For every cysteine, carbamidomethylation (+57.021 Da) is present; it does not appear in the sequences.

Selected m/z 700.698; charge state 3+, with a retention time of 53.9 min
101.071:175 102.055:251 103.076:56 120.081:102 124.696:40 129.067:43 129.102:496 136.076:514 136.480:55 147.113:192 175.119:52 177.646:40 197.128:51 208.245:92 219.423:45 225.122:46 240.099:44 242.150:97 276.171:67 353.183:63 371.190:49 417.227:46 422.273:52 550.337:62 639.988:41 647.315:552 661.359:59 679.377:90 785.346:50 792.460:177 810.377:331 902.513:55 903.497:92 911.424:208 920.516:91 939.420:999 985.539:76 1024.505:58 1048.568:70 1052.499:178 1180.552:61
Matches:
* (+26.02)-RFSTEYELQQLEQFKK (85%)
Monoisotopic mass: 2099.0688 Da | Matched intensity: 88% | Cleavages seen: 12 of 15 | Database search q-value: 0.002 | Protein match: Aminopeptidase N (ANPEP, P15144) | Species: Homo sapiens | Neutral mass: 2099.072 Da
Interpreted peaks:
101.07,Q immonium
102.06,E immonium
120.08,F immonium
129.10,y1-H2O
136.08,Y immonium
147.11,y1
242.15,internal LQ
276.17,internal FK
353.18,internal ELQ-H2O
371.19,internal ELQ
417.23,b3
422.27,y3
550.34,y4
639.99,y15^3
647.32,b5
661.36,y5-H2O
679.38,y5
792.46,y6
810.38,b6
902.51,y7-H2O
903.50,y7-NH3
911.42,a7
920.52,y7
939.42,b7
1024.51,a8
1048.57,y8
1052.50,b8
1180.55,b9

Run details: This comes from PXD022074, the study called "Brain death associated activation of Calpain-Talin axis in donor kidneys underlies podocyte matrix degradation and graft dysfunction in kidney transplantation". The biological material was derived from Homo sapiens. Sample conditions: run type: fraction series; material: kidney cortex biopsy, pooled; fraction: gel slice 06. Digest: trypsin. Analysis was carried out on Q Exactive HF.